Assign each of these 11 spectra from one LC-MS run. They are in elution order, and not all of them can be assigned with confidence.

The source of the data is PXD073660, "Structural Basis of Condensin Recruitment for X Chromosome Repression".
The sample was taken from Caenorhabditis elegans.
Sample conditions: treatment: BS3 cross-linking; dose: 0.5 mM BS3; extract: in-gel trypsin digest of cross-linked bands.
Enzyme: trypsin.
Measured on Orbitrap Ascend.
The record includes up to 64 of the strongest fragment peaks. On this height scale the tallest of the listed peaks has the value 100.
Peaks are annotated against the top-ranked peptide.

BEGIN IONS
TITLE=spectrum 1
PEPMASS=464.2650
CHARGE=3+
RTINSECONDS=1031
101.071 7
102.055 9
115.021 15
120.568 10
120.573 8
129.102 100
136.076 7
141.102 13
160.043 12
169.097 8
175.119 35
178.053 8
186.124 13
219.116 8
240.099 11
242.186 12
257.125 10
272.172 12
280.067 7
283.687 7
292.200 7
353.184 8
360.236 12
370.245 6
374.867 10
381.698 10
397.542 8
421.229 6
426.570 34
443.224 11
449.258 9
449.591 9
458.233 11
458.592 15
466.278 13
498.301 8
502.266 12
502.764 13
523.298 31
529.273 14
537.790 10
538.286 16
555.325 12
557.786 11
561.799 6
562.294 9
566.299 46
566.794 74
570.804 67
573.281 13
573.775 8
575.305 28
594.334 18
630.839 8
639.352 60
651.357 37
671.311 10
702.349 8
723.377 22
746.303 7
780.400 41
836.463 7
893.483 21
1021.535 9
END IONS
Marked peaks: 175.119 (y1 +R); 360.236 (y2 +K(+57.02)); 523.298 (y3 +Y); 651.357 (y4 +Q); 780.400 (y5 +E); 893.483 (y6 +I); 1021.535 (y7 +Q); 575.305 (y8(2+) +Q); 639.352 (y9(2+) +K); 426.570 (y9(3+)); 242.186 (b2 +IK); 370.245 (b3 +Q); 498.301 (b4 +Q); 381.698 (y5-H2O(2+)); 502.266 (y7-H2O(2+)); 502.764 (y7-NH3(2+)); 566.299 (y8-H2O(2+)); 566.794 (y8-NH3(2+)); 630.839 (y9-NH3(2+)); 458.592 (prec-NH3(3+)); 257.125 (QQ internal); 101.071 (Q immonium); 102.055 (E immonium); 136.076 (Y immonium)
ID: IKQQIEQYK(+57.02)R
How sure: 0.70
Other candidates: something unlisted 0.30

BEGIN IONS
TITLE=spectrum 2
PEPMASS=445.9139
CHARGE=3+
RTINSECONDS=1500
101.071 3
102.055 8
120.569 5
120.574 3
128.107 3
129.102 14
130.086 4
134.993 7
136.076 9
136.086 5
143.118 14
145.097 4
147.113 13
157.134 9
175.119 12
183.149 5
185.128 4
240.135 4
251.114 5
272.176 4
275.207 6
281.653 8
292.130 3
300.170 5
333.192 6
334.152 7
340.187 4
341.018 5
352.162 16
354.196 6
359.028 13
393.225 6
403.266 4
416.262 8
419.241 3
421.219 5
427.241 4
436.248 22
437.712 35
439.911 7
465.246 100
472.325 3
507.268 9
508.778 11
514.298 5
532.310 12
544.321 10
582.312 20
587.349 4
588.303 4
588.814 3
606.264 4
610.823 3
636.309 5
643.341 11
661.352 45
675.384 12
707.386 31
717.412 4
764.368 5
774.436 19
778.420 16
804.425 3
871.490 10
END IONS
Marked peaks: 147.113 (y1 +K); 275.207 (y2 +K); 403.266 (y3 +Q); 532.310 (y4 +E); 661.352 (y5 +E); 774.436 (y6 +L); 871.490 (y7 +P); 436.248 (y7(2+)); 251.114 (b2 +(+26.02)-HS); 352.162 (b3 +T); 465.246 (b4 +L); 281.653 (b5(2+) +P); 675.384 (b6 +L); 804.425 (b7 +E); 129.102 (y1-H2O); 130.086 (y1-NH3); 514.298 (y4-H2O); 643.341 (y5-H2O); 427.241 (y7-H2O(2+)); 334.152 (b3-H2O); 136.086 (a1); 439.911 (prec-H2O(3+)); 340.187 (PLE internal); 101.071 (Q immonium); 102.055 (E immonium)
ID: (+26.02)-HSTLPLEEQKK
How sure: 0.85
Other candidates: something unlisted 0.15
Share of listed intensity explained: 53%; Bonds covered: 9 of 10; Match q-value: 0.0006; Source protein: Condensin complex subunit capg-1 (capg-1, G5EFJ4); Organism: Caenorhabditis elegans; Residues whose order the peaks leave open: H1-S2

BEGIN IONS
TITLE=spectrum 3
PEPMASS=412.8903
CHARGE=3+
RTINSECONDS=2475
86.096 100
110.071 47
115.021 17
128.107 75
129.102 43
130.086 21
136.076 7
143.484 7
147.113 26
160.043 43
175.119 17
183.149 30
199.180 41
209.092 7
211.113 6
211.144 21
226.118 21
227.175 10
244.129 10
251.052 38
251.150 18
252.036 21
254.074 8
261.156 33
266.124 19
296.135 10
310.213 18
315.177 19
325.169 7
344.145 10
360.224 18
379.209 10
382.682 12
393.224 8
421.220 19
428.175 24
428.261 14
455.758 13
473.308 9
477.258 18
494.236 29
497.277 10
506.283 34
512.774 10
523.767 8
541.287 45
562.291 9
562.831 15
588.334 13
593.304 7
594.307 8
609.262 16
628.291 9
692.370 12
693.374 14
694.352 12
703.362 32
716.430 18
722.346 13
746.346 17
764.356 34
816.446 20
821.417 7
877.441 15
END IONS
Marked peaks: 147.113 (y1 +K); 261.156 (y2 +N); 360.224 (y3 +V); 473.308 (y4 +I); 588.334 (y5 +D); 703.362 (y6 +D); 816.446 (y7 +I); 477.258 (y8(2+) +H); 512.774 (y9(2+) +A); 541.287 (y10(2+) +G); 421.220 (b4); 211.113 (b4(2+)); 325.169 (b6(2+) +ID); 764.356 (b7 +D); 382.682 (b7(2+)); 877.441 (b8 +I); 129.102 (y1-H2O); 130.086 (y1-NH3); 244.129 (y2-NH3); 746.346 (b7-H2O); 128.107 (a1); 393.224 (a4); 251.150 (HI internal); 266.124 (GAH internal); 344.145 (IDD internal); 379.209 (GAHI internal); 86.096 (L/I immonium); 110.071 (H immonium)
ID: (+42.01)-IGAHIDDIVNK
How sure: 0.85
Other candidates: something unlisted 0.15
Chemical formula: C54H89N15O18; Share of listed intensity explained: 53%; Bonds covered: 10 of 10; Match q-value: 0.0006; Source protein: Condensin complex subunit dpy-26 (dpy-26, G5EGE9); Organism: Caenorhabditis elegans; Residues whose order the peaks leave open: none

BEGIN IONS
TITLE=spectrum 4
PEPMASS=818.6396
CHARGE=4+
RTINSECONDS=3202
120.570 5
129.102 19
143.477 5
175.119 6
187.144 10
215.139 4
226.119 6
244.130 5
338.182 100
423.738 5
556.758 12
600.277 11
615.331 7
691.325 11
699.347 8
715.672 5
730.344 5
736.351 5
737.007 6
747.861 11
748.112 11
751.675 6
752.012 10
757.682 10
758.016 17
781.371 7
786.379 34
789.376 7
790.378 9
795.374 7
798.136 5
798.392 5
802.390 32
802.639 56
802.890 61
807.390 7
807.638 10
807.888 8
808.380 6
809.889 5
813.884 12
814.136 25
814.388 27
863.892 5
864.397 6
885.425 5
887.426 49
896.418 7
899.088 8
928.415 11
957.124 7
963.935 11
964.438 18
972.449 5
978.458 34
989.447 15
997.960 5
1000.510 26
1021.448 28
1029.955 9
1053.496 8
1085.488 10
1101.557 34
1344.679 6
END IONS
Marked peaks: no assignments
ID: unknown

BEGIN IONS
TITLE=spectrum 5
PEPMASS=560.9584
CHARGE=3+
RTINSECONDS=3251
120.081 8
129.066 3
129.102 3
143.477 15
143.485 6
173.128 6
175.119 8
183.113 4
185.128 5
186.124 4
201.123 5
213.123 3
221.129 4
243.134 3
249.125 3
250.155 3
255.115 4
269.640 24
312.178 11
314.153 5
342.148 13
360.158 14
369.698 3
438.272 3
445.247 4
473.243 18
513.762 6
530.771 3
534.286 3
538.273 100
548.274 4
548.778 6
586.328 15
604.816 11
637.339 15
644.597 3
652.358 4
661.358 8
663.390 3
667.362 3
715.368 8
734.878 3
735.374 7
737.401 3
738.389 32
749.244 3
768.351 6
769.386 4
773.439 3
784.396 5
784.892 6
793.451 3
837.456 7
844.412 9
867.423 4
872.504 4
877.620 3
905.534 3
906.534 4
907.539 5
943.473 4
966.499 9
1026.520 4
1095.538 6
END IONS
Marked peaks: 175.119 (y1 +R); 312.178 (y2 +H); 538.273 (y4 +PE); 269.640 (y4(2+)); 637.339 (y5 +V); 738.389 (y6 +T); 369.698 (y6(2+)); 837.456 (y7 +V); 966.499 (y8 +E); 1095.538 (y9 +E); 548.274 (y9(2+)); 604.816 (y10(2+) +I); 661.358 (y11(2+) +I); 360.158 (b3 +(+27.99)-LSM); 473.243 (b4 +I); 586.328 (b5 +I); 715.368 (b6 +E); 844.412 (b7 +E); 943.473 (b8 +V); 652.358 (y11-H2O(2+)); 342.148 (b3-H2O); 1026.520 (b9-H2O); 201.123 (a2); 445.247 (a4); 243.134 (IE internal)
ID: (+27.99)-LSMIIEEVTVPEHR
How sure: 0.35
Other candidates: LS(+27.99)MIIEEVTVPEHR 0.10; something unlisted 0.55
Positional isomers that this scan does not fully resolve.

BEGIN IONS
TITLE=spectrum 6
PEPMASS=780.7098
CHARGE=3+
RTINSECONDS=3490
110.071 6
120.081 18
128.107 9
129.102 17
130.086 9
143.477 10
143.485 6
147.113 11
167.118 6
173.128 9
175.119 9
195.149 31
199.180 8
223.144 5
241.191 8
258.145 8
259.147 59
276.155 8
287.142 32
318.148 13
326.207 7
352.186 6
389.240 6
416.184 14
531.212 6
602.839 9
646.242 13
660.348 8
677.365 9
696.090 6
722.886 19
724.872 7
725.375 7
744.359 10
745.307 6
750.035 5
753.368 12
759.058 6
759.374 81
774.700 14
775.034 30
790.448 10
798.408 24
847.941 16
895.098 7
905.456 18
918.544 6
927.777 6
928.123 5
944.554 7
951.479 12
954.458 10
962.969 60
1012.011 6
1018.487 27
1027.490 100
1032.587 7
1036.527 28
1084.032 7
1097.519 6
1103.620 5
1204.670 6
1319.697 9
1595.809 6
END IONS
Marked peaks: 147.113 (y1 +K); 276.155 (y2 +E); 389.240 (y3 +L); 677.365 (y5 +C(+57.02)K); 790.448 (y6 +I); 918.544 (y7 +K); 1032.587 (y8 +N); 1103.620 (y9 +A); 1204.670 (y10 +T); 602.839 (y10(2+)); 1319.697 (y11 +D); 660.348 (y11(2+)); 724.872 (y12(2+) +E); 1595.809 (y13 +F); 798.408 (y13(2+)); 847.941 (y14(2+) +V); 905.456 (y15(2+) +D); 962.969 (y16(2+) +D); 1027.490 (y17(2+) +E); 1084.032 (y18(2+) +L); 287.142 (b2 +(+26.02)-M(+15.99)L); 416.184 (b3 +E); 531.212 (b4 +D); 646.242 (b5 +D); 745.307 (b6 +V); 129.102 (y1-H2O); 130.086 (y1-NH3); 258.145 (y2-H2O); 954.458 (y16-NH3(2+)); 1018.487 (y17-H2O(2+)); 223.144 (b2-CH4SO); 352.186 (b3-CH4SO); 259.147 (a2); 759.374 (prec-CH4SO(3+)); 774.700 (prec-H2O(3+)); 775.034 (prec-NH3(3+)); 120.081 (F immonium); 725.375 (y12(2+) isotope)
ID: (+26.02)-M(+15.99)LEDDVFEDTANKIC(+57.02)KLEK
How sure: 0.90
Share of listed intensity explained: 73%; Bonds covered: 17 of 18; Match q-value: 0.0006; Source protein: Chromosome condensation protein dpy-27 (dpy-27, P48996); Organism: Caenorhabditis elegans; Residues whose order the peaks leave open: C15-K16

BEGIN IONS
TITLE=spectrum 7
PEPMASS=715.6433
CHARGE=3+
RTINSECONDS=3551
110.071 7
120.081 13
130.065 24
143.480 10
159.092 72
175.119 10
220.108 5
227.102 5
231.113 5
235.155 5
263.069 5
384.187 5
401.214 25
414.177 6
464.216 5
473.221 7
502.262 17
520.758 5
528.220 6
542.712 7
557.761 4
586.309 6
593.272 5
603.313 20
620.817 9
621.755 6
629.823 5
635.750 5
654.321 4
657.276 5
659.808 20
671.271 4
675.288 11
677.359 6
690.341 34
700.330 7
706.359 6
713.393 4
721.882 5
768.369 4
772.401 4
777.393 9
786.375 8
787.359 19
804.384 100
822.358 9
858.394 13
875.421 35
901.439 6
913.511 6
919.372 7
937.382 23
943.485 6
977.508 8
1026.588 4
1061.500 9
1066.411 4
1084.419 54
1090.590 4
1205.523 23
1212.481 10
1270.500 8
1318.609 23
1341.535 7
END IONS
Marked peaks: 175.119 (y1 +R); 401.214 (y3 +PE); 502.262 (y4 +T); 603.313 (y5 +T); 690.341 (y6 +S); 804.384 (y7 +N); 875.421 (y8 +A); 1061.500 (y9 +W); 414.177 (b3 +(+42.01)-SFH); 528.220 (b4 +N); 675.288 (b5 +F); 822.358 (b6 +F); 937.382 (b7 +D); 1084.419 (b8 +M(+15.99)); 542.712 (b8(2+)); 1270.500 (b9 +W); 635.750 (b9(2+)); 1341.535 (b10 +A); 671.271 (b10(2+)); 384.187 (y3-NH3); 786.375 (y7-H2O); 787.359 (y7-NH3); 858.394 (y8-NH3); 657.276 (b5-H2O); 919.372 (b7-H2O); 1066.411 (b8-H2O); 227.102 (PE internal); 263.069 (DM(+15.99) internal); 110.071 (H immonium); 120.081 (F immonium); 159.092 (W immonium)
ID: (+42.01)-SFHNFFDM(+15.99)WANSTTPER
How sure: 0.55
Other candidates: something unlisted 0.45

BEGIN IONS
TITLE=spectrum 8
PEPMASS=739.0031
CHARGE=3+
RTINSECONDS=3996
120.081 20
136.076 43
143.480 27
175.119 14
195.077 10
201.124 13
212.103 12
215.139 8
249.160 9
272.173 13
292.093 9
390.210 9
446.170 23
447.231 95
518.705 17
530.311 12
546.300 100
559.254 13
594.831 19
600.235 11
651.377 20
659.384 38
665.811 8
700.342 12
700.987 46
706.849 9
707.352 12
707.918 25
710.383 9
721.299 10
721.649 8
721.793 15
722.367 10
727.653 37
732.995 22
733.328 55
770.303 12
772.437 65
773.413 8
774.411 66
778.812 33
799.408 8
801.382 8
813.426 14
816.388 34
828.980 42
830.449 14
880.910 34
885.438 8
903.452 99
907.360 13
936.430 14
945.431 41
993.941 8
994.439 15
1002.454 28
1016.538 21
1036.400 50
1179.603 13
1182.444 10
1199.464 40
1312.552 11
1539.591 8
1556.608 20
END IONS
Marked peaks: 175.119 (y1 +R); 390.210 (y3 +TN); 447.231 (y4 +G); 546.300 (y5 +V); 659.384 (y6 +I); 774.411 (y7 +D); 903.452 (y8 +E); 1016.538 (y9 +I); 1179.603 (y10 +Y); 665.811 (y11(2+) +E(+21.98)); 816.388 (y14(2+) +GML); 880.910 (y15(2+) +E); 945.431 (y16(2+) +E); 1002.454 (y17(2+) +N); 700.987 (y18(3+) +P); 212.103 (b2 +NP); 1036.400 (b9); 1199.464 (b10 +Y); 1312.552 (b11 +I); 1556.608 (b13 +ED); 885.438 (y8-H2O); 936.430 (y16-H2O(2+)); 993.941 (y17-NH3(2+)); 195.077 (b2-NH3); 1182.444 (b10-NH3); 1539.591 (b13-NH3); 732.995 (prec-H2O(3+)); 733.328 (prec-NH3(3+)); 136.076 (Y immonium); 994.439 (y17-NH3(2+) isotope)
ID: NPNEEGMLEYIEDIVGTNR and a sodium ion in place of a proton (+21.982 Da), position not fixed by the fragments
How sure: 0.90
Source protein: Chromosome condensation protein dpy-27 (dpy-27, P48996); Organism: Caenorhabditis elegans

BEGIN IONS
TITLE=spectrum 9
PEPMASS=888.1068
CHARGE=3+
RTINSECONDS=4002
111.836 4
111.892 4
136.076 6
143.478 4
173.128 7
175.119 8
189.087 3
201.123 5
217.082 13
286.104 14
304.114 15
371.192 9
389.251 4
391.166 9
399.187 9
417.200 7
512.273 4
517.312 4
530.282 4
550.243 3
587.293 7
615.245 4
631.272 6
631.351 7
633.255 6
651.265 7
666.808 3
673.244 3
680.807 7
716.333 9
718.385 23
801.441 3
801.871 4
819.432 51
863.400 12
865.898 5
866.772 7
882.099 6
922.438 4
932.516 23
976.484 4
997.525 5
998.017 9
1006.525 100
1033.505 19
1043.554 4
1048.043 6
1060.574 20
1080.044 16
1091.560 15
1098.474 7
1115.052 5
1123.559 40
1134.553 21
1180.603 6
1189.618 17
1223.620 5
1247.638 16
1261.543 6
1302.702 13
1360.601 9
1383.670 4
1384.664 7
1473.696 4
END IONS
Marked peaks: no assignments
ID: no peptide assigned

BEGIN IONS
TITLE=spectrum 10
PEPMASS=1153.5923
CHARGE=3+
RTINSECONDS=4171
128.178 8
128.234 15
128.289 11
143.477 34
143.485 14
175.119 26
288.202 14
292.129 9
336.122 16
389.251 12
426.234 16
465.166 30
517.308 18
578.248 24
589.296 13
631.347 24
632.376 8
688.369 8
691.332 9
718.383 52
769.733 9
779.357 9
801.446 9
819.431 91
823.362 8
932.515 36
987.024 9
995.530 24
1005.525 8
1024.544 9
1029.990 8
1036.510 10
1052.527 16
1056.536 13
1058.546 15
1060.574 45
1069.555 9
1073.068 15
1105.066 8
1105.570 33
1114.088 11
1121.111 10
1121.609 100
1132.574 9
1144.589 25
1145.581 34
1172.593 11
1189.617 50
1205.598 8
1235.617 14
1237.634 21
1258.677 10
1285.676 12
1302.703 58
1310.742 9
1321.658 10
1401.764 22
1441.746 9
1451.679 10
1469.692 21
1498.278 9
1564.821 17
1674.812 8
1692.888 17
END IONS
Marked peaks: 175.119 (y1 +R); 288.202 (y2 +L); 389.251 (y3 +T); 517.308 (y4 +Q); 631.347 (y5 +N); 718.383 (y6 +S); 932.515 (y8 +LT); 1060.574 (y9 +Q); 1189.617 (y10 +E); 1302.703 (y11 +L); 1401.764 (y12 +V); 1564.821 (y13 +Y); 1692.888 (y14 +Q); 995.530 (y17(2+) +PSI); 336.122 (b3 +C(+47.98)LA); 465.166 (b4 +E); 578.248 (b5 +I); 691.332 (b6 +L); 819.431 (b7 +K); 1235.617 (b11); 1469.692 (b13 +SM(+15.99)); 1172.593 (y10-NH3); 1285.676 (y11-NH3); 987.024 (y17-NH3(2+)); 1451.679 (b13-H2O); 292.129 (QY internal); 426.234 (PSIQ internal); 589.296 (PSIQY internal); 688.369 (PSIQYV internal)
ID: C(+47.98)LAEILKTDSLSM(+15.99)PSIQYVLEQLTSNQTLR
How sure: 0.85
Other candidates: something unlisted 0.15
Chemical formula: C147H248N38O53S2; Share of listed intensity explained: 57%; Bonds covered: 20 of 29; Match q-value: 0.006; Source protein: Condensin complex subunit dpy-26 (dpy-26, G5EGE9); Organism: Caenorhabditis elegans; Residues whose order the peaks leave open: C1-A3, T8-L11, S12-M13, P14-I16, L23-T24

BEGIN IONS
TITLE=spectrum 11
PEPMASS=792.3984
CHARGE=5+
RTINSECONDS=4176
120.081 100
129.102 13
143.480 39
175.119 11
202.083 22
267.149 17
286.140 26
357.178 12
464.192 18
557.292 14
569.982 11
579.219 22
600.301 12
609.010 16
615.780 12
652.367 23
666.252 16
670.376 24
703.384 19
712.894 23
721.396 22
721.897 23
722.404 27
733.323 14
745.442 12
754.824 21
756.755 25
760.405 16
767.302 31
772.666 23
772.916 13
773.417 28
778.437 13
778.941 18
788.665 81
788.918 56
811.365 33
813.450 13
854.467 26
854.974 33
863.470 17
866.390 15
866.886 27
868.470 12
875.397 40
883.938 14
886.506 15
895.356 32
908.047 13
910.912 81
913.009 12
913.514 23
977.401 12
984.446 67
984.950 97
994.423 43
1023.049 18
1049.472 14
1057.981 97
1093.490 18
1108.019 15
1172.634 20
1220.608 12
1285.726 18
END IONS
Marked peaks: 175.119 (y1 +R); 464.192 (y3 +EC(+57.02)); 579.219 (y4 +D); 666.252 (y5 +S); 767.302 (y6 +T); 895.356 (y7 +Q); 994.423 (y8 +V); 1093.490 (y9 +V); 615.780 (y10(2+) +H); 754.824 (y12(2+) +DY); 811.365 (y13(2+) +L); 875.397 (y14(2+) +Q); 910.912 (y15(2+) +A); 984.446 (y16(2+) +F); 1057.981 (y17(2+) +F); 286.140 (b3 +LGD); 557.292 (b6 +LAS); 670.376 (b7 +I); 721.897 (b14(2+)); 778.437 (b15(2+) +I); 977.401 (y8-NH3); 866.390 (y14-H2O(2+)); 866.886 (y14-NH3(2+)); 1049.472 (y17-NH3(2+)); 652.367 (b7-H2O); 712.894 (b14-H2O(2+)); 813.450 (b16-NH3(2+)); 863.470 (b17-H2O(2+)); 913.009 (b18-H2O(2+)); 357.178 (QLD internal); 120.081 (F immonium); 722.404 (b14(2+) isotope); 778.941 (b15(2+) isotope); 913.514 (b18-H2O(2+) isotope); 984.950 (y16(2+) isotope)
ID: LGDLASIPIKFDTAISTVFFAQLDYHVVQTSDEC(+57.02)R as its M+1 isotope
How sure: 0.98
Chemical formula: C178H274N44O56S; Share of listed intensity explained: 63%; Bonds covered: 20 of 34; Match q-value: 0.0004; Source protein: Chromosome condensation protein dpy-27 (dpy-27, P48996); Organism: Caenorhabditis elegans; Residues whose order the peaks leave open: L1-D3, L4-S6, P8-A14, S16-V18, D24-Y25, E33-C34